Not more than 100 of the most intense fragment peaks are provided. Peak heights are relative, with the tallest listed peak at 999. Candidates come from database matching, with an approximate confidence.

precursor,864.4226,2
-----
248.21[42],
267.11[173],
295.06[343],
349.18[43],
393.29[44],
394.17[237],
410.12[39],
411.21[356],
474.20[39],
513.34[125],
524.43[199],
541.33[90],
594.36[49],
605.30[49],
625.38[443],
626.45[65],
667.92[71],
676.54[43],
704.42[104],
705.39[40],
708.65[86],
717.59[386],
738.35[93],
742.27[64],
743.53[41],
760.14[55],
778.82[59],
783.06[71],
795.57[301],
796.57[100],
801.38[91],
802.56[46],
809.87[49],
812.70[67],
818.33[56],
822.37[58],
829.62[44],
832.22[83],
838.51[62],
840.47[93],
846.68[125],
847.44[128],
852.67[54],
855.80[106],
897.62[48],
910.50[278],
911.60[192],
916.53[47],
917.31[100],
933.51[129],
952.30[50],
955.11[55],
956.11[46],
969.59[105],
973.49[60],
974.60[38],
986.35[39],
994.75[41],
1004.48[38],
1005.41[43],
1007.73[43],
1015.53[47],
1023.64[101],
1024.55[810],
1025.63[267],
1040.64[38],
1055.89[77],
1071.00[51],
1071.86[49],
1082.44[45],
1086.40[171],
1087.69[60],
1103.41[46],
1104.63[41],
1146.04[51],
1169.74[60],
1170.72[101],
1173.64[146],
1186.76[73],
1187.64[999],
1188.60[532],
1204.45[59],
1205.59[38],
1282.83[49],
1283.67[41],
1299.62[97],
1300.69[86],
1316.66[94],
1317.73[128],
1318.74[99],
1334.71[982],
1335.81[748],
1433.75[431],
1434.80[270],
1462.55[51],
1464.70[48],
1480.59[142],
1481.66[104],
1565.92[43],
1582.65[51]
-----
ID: YMVFYNDGLTLYTK
How sure: secure
Mods: none; Elemental formula: C82H118N16O23S; Theoretical neutral mass: 1726.8276 Da; Error: +1.7 ppm; Share of listed intensity explained: 75%; From protein: Pyridoxamine 5'-phosphate oxidase N-terminal domain-containing protein (NWMN_2282, A0A0H3KET0); Position in protein: 34-47; Protein's organism: Staphylococcus aureus; Neutral mass: 1726.831 Da; Residues the ladder does not order: T13-K14
Annotated peaks: y2 = 248.21 | a2 = 267.11 | b2 = 295.06 | y3-H2O = 393.29 | b3 = 394.17 | y3 = 411.21 | y4 = 524.43 | b4 = 541.33 | y10++ = 594.36 | y5 = 625.38 | y5 isotope = 626.45 | y11++ = 667.92 | b5 = 704.42 | b5 isotope = 705.39 | y12++ = 717.59 | y6 = 738.35 | y13++ = 783.06 | y7 = 795.57 | y7 isotope = 796.57 | b6-NH3 = 801.38 | b6-NH3 isotope = 802.56 | b6 = 818.33 | y8 = 910.50 | y8 isotope = 911.60 | b7 = 933.51 | b8-NH3 = 973.49 | b8-NH3 isotope = 974.60 | y9 = 1024.55 | y9 isotope = 1025.63 | b9-NH3 = 1086.40 | b9 = 1103.41 | y10 = 1187.64 | y10 isotope = 1188.60 | b10 = 1204.45 | b10 isotope = 1205.59 | b11-H2O = 1299.62 | b11-H2O isotope = 1300.69 | y11-H2O = 1316.66 | b11 = 1317.73 | b11 isotope = 1318.74 | y11 = 1334.71 | y11 isotope = 1335.81 | y12 = 1433.75 | y12 isotope = 1434.80 | b12 = 1480.59 | b12 isotope = 1481.66

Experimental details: Sample: Staphylococcus aureus subsp. aureus str. Newman. Glass-bead lysis, TCEP reduction, iodoacetamide alkylation, tryptic in-solution digest, C18 ZipTip desalting; nanoLC (20 cm C18, 180 min acetonitrile gradient) on Orbitrap Elite/Velos Pro, full scan at 60,000 resolution, top-20 CID MS/MS in ion trap. Conditions of this sample: strain: Newman; material: cells; medium: chemically defined medium without methionine; treatment: methionine addition after methionine deprivation; dose: 10 mM methionine; time: 240 min after methionine addition; method: Orbitrap Elite, label-free. Protease: trypsin. Fragmentation mode: CID. Expect fragment mass errors of up to 0.5 m/z.